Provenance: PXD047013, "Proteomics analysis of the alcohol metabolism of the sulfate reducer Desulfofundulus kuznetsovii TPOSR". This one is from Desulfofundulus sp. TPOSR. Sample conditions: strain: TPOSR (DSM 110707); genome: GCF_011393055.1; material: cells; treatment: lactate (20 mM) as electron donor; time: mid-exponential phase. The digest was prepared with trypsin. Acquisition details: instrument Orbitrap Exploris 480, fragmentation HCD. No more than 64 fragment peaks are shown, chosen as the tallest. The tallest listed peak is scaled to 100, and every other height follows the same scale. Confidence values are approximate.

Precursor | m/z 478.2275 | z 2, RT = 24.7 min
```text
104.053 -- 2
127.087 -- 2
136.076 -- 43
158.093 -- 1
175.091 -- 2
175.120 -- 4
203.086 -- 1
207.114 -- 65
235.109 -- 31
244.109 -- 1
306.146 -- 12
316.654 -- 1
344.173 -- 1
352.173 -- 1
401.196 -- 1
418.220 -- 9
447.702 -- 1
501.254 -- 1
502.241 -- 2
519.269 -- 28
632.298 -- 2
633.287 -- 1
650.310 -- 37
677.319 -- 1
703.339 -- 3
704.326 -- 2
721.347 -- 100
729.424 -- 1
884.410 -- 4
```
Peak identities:
y1 +R: 175.12
y3 +GW: 418.22
y4 +T: 519.27
y5 +M: 650.31
y6 +A: 721.35
y7 +Y: 884.41
b2 +AY: 235.11
b3 +A: 306.15
y1-NH3: 158.09
y2-NH3: 344.17
y3-NH3: 401.20
y4-H2O: 501.25
y4-NH3: 502.24
y5-H2O: 632.30
y5-NH3: 633.29
y5-H2O(2+): 316.65
y6-H2O: 703.34
y6-NH3: 704.33
y6-H2O(2+): 352.17
a2: 207.11
int(AM-CO): 175.09
int(AM): 203.09
int(GW): 244.11
imm(M): 104.05
imm(Y): 136.08
Candidate: AYAMTGWR
Certainty: very strong
PTMs: none | Elemental formula: C43H62N12O11S | Mass error: +2.4 ppm | Explained intensity: 99% | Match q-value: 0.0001 | Neutral mass: 954.440 Da | Residues whose order the peaks leave open: G6-W7